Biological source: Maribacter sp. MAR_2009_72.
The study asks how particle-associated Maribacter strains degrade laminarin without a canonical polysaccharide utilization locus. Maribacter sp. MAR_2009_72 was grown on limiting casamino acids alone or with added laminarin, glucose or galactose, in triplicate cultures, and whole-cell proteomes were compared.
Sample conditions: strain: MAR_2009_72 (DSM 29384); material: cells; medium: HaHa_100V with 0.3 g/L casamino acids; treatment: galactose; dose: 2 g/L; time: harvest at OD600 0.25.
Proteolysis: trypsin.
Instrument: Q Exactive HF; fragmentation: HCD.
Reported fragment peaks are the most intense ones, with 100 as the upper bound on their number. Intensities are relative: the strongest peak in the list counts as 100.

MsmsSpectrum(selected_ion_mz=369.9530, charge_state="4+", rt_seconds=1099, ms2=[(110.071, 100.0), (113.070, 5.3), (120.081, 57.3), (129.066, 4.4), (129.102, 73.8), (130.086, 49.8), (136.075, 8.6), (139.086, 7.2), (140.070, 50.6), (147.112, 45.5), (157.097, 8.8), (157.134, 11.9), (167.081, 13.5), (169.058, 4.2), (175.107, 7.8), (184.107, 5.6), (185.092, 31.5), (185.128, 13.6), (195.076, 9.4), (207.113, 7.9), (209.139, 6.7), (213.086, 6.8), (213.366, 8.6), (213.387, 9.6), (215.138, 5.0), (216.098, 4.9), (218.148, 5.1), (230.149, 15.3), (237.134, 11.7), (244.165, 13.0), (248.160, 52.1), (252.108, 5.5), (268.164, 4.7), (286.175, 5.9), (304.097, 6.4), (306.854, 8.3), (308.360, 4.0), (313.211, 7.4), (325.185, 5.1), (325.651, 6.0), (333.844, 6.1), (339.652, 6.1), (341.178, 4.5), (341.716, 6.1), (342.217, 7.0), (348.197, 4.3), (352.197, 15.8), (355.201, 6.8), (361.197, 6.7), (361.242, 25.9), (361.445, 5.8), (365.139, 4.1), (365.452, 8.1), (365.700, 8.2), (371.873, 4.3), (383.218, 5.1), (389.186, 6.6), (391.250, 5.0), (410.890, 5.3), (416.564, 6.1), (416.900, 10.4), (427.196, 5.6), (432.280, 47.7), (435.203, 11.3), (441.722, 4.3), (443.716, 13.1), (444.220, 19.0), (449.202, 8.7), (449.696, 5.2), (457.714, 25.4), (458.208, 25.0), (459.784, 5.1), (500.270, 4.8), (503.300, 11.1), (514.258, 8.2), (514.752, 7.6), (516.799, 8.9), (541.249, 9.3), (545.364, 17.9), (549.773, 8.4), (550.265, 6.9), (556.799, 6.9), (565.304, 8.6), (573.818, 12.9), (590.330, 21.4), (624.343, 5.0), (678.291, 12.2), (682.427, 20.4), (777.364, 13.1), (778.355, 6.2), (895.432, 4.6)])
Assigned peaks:
147.112	y1
248.160	y2
361.242	y3
432.280	y4
545.364	y5
682.427	y6
341.716	y6^2+
391.250	y7^2+
459.784	y8^2+
306.854	y8^3+
516.799	y9^2+
573.818	y10^2+
624.343	y11^2+
416.564	y11^3+
129.102	y1-H2O
130.086	y1-NH3
230.149	y2-H2O
565.304	y10-NH3^2+
213.086	b2-NH3
427.196	b4-H2O
678.291	b6-H2O
339.652	b6-H2O^2+
777.364	b7-H2O
778.355	b7-NH3
389.186	b7-H2O^2+
457.714	b8-H2O^2+
458.208	b8-NH3^2+
514.258	b9-H2O^2+
514.752	b9-NH3^2+
549.773	b10-H2O^2+
550.265	b10-NH3^2+
365.452	p-H2O^4+
365.700	p-NH3^4+
157.134	internal LA-CO
185.128	internal LA
209.139	internal HV-CO
215.138	internal LT
216.098	internal TN
237.134	internal HV
252.108	internal NH
268.164	internal ALT-H2O
286.175	internal ALT
110.071	imm. H
Proposed sequence: QTTNNHVHLALTK
Posterior probability: 85%
Competing matches: QTTNNHVHIALTK (15%)
Mass alone cannot separate the I and L versions.
PTMs: none
Elemental formula: C63H105N21O20
Calculated mass: 1475.7845 Da
Mass error: -1.1 ppm
Backbone bonds with an ion: 11 of 12
Neutral mass: 1475.783 Da